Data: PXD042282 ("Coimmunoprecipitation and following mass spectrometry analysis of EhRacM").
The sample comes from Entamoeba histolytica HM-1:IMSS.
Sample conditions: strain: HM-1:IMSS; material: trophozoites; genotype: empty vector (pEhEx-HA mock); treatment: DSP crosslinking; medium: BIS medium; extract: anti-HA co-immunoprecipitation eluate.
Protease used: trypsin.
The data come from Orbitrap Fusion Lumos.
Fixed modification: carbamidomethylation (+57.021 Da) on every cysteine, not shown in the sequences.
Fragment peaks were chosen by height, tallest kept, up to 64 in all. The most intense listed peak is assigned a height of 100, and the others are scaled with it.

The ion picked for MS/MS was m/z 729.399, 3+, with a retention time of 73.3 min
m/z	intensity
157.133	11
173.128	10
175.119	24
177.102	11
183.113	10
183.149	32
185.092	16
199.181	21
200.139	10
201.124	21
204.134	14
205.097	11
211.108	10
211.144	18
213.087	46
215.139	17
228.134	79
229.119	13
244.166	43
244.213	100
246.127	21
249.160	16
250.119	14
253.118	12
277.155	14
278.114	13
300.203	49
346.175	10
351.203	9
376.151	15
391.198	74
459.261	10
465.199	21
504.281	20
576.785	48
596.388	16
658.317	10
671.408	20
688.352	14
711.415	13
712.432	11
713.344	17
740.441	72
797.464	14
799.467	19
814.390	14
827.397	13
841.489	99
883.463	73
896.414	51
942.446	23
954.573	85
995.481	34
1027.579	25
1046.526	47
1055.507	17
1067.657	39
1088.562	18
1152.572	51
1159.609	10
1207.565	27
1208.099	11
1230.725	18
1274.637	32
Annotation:
y2 244.166
y6 671.408
y7 799.467
y9 1027.579
b4^2 249.160
b5 596.388
b6 711.415
b8 883.463
b9 1046.526
b10 1159.609
b11 1274.637
Suggested sequence: RLNLVDGDYIDLQTVNLPK
ID confidence: 99%
Matched intensity: 18%
Cleavages seen: 10 of 18
Organism: Entamoeba histolytica
Neutral mass: 2185.175 Da